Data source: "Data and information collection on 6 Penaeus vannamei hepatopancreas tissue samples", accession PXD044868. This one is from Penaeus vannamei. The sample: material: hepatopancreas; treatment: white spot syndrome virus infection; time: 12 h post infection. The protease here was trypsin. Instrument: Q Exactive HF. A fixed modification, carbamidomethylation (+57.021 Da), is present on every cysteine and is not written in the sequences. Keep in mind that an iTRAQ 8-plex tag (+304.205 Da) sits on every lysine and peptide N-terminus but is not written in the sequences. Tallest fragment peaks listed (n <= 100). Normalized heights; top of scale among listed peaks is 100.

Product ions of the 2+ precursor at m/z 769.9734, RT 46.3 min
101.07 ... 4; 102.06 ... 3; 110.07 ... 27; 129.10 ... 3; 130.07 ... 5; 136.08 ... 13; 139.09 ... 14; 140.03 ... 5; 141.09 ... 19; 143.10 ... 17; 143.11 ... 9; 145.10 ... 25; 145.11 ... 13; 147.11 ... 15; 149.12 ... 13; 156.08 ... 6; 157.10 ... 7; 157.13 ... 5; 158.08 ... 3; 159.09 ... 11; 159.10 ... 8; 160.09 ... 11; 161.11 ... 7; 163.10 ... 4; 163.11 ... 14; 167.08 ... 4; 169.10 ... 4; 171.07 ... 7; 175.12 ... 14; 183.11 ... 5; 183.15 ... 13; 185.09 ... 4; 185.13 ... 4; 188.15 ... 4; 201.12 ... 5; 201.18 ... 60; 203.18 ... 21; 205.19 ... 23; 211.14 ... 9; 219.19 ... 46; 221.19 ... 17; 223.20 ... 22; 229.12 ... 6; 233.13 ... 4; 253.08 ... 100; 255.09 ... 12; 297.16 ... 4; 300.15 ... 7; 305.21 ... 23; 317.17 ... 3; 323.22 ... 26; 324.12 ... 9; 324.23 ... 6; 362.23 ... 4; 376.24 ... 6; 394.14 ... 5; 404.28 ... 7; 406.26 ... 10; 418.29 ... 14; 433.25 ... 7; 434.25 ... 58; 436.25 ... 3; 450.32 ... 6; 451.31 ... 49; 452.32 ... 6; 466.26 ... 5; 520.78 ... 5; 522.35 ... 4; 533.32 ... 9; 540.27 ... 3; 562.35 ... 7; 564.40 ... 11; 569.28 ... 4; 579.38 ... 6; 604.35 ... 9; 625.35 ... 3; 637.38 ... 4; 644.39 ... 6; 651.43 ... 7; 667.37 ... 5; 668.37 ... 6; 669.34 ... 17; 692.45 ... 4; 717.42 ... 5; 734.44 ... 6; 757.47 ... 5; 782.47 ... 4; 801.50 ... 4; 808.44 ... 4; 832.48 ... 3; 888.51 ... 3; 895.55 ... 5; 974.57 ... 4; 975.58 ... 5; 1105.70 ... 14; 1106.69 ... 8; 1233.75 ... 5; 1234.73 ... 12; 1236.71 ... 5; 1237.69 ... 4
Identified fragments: 451.31: y1, 564.40: y2, 651.43: y3, 782.47: y4, 895.55: y5, 1105.70: y7, 434.25: b1, 644.39: b3, 757.47: b4, 888.51: b5, 406.26: a1, 102.06: imm(E)
Peptide: EPILMSLK
Confidence: secure, 99%
Monoisotopic mass: 1537.9363 Da
Mass error: -2.6 ppm
Bonds covered: 6 of 7
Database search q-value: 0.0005
Protein: Coronin (C7M84_011876, A0A423T0V7)
Residues: 388-395
Organism: Penaeus vannamei
Stretches of unproven order: P2-I3